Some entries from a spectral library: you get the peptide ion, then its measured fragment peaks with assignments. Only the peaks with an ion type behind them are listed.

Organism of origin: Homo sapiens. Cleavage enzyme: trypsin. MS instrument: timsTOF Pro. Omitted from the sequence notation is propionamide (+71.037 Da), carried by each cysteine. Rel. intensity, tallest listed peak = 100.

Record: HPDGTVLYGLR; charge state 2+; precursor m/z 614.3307
<pre>
235.122 [23] [b2]
328.202 [9] [y3-NH3]
332.133 [18] [b3-H2O]
345.229 [15] [y3]
508.287 [15] [y4]
536.788 [9] [y10-H2O++]
545.801 [58] [y10++]
583.304 [8] [internal PDGTVL]
605.323 [88] [prec-H2O++]
607.278 [33] [b6]
621.371 [27] [y5]
720.444 [16] [y6]
821.484 [10] [y7]
878.505 [60] [y8]
976.516 [9] [y9-NH3]
993.537 [51] [y9]
1090.585 [100] [y10]
</pre>
Confidence: near certain

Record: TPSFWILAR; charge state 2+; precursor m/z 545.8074
<pre>
359.241 [11] [y3]
421.187 [9] [internal SFW]
447.240 [6] [internal FWI]
472.327 [34] [y4]
495.277 [13] [y8++]
518.240 [5] [internal PSFW]
658.404 [100] [y5]
805.473 [38] [y6]
874.497 [10] [y7-H2O]
892.503 [88] [y7]
989.555 [6] [y8]
</pre>
Confidence: near certain